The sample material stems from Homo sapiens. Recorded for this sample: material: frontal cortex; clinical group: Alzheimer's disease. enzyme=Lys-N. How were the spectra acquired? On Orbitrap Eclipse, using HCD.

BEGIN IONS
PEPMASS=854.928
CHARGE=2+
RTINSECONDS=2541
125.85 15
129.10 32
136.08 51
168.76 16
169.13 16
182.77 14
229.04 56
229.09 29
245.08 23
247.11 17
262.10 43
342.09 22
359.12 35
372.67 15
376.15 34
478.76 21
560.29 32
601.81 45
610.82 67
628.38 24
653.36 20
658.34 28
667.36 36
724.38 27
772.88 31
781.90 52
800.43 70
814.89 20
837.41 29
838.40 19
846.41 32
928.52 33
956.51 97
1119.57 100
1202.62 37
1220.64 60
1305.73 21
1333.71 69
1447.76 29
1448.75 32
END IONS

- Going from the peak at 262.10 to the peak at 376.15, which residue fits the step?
  Taking the difference yields 114.05, in agreement with asparagine (N), residue mass 114.04.

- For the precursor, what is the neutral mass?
  Using (m/z − 1.00728) × 2, the mass is 1707.841 Da.

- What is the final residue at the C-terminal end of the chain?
  E = glutamate.

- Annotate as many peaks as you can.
  262.10 y2 +NE; 376.15 y3 +N; 628.38 b5; 800.43 b7 +GD; 956.51 b9 +GV; 478.76 b9++; 1119.57 b10 +Y; 560.29 b10++; 1220.64 b11 +T; 610.82 b11++; 1333.71 b12 +L; 667.36 b12++; 1447.76 b13 +N; 724.38 b13++; 245.08 y2-NH3; 359.12 y3-NH3; 1202.62 b11-H2O; 601.81 b11-H2O++; 658.34 b12-H2O++; 772.88 b14-NH3++; 928.52 a9; 846.41 parent-NH3++; 229.09 int NN; 136.08 imm Y; 1448.75 b13 isotope

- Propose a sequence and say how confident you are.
  KLRTEGDGVYTLNNE
Probability correct: 99%